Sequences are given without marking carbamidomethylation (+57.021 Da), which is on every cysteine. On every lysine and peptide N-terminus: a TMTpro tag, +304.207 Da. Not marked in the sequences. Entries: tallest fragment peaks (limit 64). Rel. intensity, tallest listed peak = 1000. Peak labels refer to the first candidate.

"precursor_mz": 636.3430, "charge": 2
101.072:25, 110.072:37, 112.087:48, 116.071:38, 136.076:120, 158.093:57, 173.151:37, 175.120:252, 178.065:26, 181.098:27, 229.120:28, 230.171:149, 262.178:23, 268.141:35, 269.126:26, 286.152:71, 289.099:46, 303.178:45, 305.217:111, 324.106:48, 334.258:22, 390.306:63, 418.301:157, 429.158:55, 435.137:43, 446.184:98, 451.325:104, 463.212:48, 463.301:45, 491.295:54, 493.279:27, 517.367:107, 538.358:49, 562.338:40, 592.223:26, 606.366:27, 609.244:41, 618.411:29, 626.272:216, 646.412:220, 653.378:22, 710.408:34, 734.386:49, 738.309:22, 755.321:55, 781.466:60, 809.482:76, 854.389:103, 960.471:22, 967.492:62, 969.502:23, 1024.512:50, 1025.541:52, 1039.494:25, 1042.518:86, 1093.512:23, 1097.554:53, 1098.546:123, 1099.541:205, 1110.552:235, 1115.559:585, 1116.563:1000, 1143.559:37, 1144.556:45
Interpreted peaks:
175.120,y1
303.178,y2
463.212,y3
626.272,y4
755.321,y5
854.389,y6
418.301,b1
517.367,b2
646.412,b3
809.482,b4
969.502,b5
1097.554,b6
158.093,y1-NH3
286.152,y2-NH3
446.184,y3-NH3
609.244,y4-NH3
390.306,a1
618.411,a3
101.072,Q immonium
112.087,R-NH3 immonium
136.076,Y immonium
305.217,whole tag
Proposed sequence: LVEYCQR (99%)
Chemical formula: C49[13C]7H91N13[15N]2O16S | Calculated mass: 1270.6664 Da | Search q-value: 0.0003 | Protein match: Cytosolic 10-formyltetrahydrofolate dehydrogenase (Aldh1l1, Q8R0Y6) | Location: 758-764 | Taxon: Mus musculus | Neutral mass: 1270.671 Da

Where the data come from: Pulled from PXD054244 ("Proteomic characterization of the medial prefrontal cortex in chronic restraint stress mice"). The sample is from Mus musculus. Sample conditions: material: medial prefrontal cortex. The digesting enzyme was trypsin. Spectrometer: Orbitrap Fusion Lumos.